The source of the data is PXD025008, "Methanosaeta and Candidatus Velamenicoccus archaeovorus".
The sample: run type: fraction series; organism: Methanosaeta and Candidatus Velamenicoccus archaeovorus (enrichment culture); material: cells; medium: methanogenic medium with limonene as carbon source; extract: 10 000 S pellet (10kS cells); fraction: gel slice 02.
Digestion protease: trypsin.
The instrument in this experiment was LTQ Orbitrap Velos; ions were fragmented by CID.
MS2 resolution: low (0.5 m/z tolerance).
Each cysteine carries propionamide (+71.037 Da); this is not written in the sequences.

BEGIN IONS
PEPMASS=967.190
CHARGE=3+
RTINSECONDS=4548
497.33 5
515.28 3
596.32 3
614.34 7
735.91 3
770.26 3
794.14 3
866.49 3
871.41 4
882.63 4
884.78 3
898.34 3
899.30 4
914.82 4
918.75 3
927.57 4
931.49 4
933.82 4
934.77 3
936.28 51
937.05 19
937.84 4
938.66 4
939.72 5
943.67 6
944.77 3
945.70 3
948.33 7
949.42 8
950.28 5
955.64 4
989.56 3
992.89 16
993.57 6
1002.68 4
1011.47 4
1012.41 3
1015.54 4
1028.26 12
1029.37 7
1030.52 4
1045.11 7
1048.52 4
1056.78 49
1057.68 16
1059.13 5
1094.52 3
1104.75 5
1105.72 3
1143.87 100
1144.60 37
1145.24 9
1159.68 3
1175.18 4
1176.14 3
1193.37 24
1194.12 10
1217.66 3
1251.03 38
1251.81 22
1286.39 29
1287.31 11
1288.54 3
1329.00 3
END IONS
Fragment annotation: y10 at 1104.75, y11 at 1217.66, y17++ at 936.28, y18++ at 992.89, y19++ at 1028.26, y20++ at 1056.78, y21++ at 1143.87, y22++ at 1193.37, y23++ at 1251.03, y24++ at 1286.39, b6 at 515.28, b7 at 614.34, b6-H2O at 497.33, b7-H2O at 596.32, b11-H2O at 1011.47, b11-H2O 13C at 1012.41, y10 13C at 1105.72
Best candidate: TGGLADVCGALPQELDALGHEVVLILPK, 0.90
Mods: only the fixed ones
Elemental formula: C129H215N33O40S
Share of listed intensity explained: 55%
Backbone bonds with an ion: 10 of 27
Observed mass: 2898.548 Da
Residues the ladder does not order: T1-L4, P12-A17, G19-K28